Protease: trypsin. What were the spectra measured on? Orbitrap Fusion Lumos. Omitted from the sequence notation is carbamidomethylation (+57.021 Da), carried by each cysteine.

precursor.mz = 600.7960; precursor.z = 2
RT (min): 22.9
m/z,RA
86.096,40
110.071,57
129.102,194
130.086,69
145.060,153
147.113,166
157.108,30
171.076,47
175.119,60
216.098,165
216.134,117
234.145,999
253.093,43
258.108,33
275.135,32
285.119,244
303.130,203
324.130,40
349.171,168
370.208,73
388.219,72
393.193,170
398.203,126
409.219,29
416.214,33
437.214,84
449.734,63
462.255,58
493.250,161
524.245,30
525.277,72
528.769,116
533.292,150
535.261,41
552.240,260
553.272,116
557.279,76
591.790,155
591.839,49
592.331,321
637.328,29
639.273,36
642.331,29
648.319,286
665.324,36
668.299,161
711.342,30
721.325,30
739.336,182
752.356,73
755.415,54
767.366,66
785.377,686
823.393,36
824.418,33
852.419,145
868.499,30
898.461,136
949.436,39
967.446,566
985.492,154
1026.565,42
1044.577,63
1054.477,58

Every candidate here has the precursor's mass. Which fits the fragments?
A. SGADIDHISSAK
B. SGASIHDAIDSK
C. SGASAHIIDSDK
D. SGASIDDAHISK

SGASIHDAIDSK, option B. b and y ions with a match: 8 for A, 24 for B, 13 for C and 16 for D.

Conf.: very strong
Peak identities: L/I immonium 86.096, H immonium 110.071, y(1)-H2O 129.102, y(1)-NH3 130.086, b(2) 145.060, y(1) 147.113, b(3) 216.098, y(2)-H2O 216.134, y(2) 234.145, HD internal 253.093, a(4) 275.135, b(4)-H2O 285.119, b(4) 303.130, HDA internal 324.130, y(3) 349.171, a(5) 388.219, y(7)++ 393.193, b(5)-H2O 398.203, ASIH internal 409.219, b(5) 416.214, IHDA internal 437.214, y(8)++ 449.734, y(4) 462.255, y(9)++ 493.250, a(6) 525.277, y(10)++ 528.769, y(5) 533.292, b(6)-H2O 535.261, b(6) 553.272, y(11)++ 557.279, p-H2O++ 591.790, y(6) 648.319, b(7) 668.299, a(8) 711.342, b(8)-H2O 721.325, b(8) 739.336, y(7)-H2O 767.366, y(7) 785.377, b(9) 852.419, y(8) 898.461, b(10)-H2O 949.436, b(10) 967.446, y(9) 985.492, b(11) 1054.477
Probably mixed in: RQQASAIISAR, 2+, precursor 600.84. Ions: y(1) 175.119, b(6) 642.331, b(7) 755.415, b(8) 868.499, b(10) 1026.565, y(10) 1044.577